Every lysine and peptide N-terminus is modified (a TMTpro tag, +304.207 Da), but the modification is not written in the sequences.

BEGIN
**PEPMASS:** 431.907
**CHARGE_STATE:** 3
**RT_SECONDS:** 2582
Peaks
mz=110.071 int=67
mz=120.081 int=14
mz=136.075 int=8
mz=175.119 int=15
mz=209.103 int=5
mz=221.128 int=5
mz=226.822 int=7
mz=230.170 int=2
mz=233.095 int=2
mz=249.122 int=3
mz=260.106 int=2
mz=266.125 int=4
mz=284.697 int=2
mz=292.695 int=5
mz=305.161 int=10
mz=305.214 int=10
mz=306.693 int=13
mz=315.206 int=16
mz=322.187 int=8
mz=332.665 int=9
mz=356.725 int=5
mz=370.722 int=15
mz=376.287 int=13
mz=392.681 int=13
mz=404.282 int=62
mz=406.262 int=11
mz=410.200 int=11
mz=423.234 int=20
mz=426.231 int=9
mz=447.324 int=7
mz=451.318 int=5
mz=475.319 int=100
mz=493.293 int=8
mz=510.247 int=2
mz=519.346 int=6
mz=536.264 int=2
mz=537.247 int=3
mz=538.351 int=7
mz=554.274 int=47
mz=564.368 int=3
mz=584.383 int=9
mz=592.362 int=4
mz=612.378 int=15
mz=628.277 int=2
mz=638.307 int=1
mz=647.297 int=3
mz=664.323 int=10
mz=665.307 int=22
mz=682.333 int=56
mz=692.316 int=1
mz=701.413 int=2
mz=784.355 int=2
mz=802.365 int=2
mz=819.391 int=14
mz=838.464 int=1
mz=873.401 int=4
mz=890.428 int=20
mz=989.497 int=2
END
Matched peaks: 110.071 Imm-H, 120.081 Imm-F, 175.119 y1, 209.103 internal-AH, 221.128 internal-TF-CO, 233.095 internal-MT, 249.122 internal-TF, 260.106 internal-QM, 266.125 internal-HQ, 305.161 y2-NH3, 305.214 cleaved tag, 306.693 b3^2, 322.187 y2, 332.665 y5-H2O^2, 370.722 b4^2, 376.287 a1, 404.282 b1, 410.200 y6^2, 423.234 y3, 426.231 precursor-NH3^3, 447.324 a2, 475.319 b2, 536.264 y4-H2O, 537.247 y4-NH3, 554.274 y4, 584.383 a3, 612.378 b3, 664.323 y5-H2O, 665.307 y5-NH3, 682.333 y5, 802.365 y6-NH3, 819.391 y6, 873.401 y7-NH3, 890.428 y7
What it could be: {"VAHQMTFR": "99%"}
PTMs: only the fixed ones
Calculated monoisotopic mass: 1292.6984 Da
Bond coverage: 7 of 7
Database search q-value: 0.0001
Protein's organism: Bdellovibrio bacteriovorus
Order not shown by the fragments: none

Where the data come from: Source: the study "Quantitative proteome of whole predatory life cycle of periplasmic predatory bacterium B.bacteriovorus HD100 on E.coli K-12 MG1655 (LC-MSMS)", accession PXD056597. Sampled organism(s): Bdellovibrio bacteriovorus HD100. Sample details: strain: HD100 and K-12 MG1655; material: cell pellet; genotype: wild type; medium: Ca/HEPES buffer. Peptides were generated by digestion with trypsin. Data acquired on Orbitrap Fusion Lumos.